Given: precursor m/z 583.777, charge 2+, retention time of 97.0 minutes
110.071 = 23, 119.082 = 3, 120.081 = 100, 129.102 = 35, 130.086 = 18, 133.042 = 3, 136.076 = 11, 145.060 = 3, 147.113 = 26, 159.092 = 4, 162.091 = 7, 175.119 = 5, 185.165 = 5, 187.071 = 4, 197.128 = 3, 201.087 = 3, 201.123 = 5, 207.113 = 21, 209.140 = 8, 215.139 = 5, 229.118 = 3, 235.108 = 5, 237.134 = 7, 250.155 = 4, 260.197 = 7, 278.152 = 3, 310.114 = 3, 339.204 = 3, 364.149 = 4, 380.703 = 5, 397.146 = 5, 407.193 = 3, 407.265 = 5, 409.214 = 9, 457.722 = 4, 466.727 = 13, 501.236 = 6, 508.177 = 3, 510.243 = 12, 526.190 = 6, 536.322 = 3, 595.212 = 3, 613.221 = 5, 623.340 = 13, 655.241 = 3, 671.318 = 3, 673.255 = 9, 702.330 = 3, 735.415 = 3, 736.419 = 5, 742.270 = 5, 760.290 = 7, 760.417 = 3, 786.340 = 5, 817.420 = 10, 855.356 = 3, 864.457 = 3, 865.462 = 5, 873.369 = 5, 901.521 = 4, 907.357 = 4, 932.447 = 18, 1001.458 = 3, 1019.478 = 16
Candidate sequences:
  FSMFC(+57.02)SFLK (prob. 0.90)
Modifications: carbamidomethylation on C5; Explained intensity: 58%; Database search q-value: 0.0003; Source protein: Ankyrin repeat and SOCS box protein 3 (Asb3, Q9WV72); Protein positions: 358-366; Species: Mus musculus; Precursor neutral mass: 1165.539 Da
Explained peaks: {"120.081": "F immonium", "129.102": "y1-H2O+", "147.113": "y1+", "207.113": "a2+", "130.086": "y1-NH3+", "932.447": "y7+", "1019.478": "y8+", "466.727": "y7++", "510.243": "y8++", "673.255": "b5+", "760.290": "b6+", "260.197": "y2+", "501.236": "y8-H2O++", "742.270": "b6-H2O+", "235.108": "b2+", "407.265": "y3+", "907.357": "b7+", "457.722": "y7-H2O++", "655.241": "b5-H2O+", "1001.458": "y8-H2O+"}

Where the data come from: The analysed material came from Mus musculus. The peptides come from proteins digested with trypsin. Instrument: Orbitrap Exploris 480, HCD.